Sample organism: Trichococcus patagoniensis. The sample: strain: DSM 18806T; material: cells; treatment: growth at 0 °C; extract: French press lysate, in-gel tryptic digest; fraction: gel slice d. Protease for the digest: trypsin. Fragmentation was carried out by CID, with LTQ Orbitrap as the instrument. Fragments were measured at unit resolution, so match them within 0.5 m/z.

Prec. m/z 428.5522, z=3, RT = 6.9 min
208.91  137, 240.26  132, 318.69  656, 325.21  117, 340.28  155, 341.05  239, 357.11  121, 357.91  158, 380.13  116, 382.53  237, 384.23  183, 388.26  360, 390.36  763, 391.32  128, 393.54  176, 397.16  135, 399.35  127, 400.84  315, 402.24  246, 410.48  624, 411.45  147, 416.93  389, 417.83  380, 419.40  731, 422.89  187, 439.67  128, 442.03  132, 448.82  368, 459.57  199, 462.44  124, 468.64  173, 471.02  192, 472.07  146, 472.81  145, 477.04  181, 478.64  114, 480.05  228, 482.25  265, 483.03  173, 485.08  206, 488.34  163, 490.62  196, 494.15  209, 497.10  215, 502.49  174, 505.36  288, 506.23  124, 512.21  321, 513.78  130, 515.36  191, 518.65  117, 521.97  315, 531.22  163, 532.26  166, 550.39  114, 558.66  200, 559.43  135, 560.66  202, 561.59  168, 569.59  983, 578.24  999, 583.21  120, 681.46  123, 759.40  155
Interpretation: DRETQEHLQK (0.35)
Labelled peaks: b6++ or b9+++ (380.13) | y3 (388.26) | y9+++ (390.36) | b7++ (448.82) | b8++ (505.36) | b9++ (569.59) | b6 (759.40)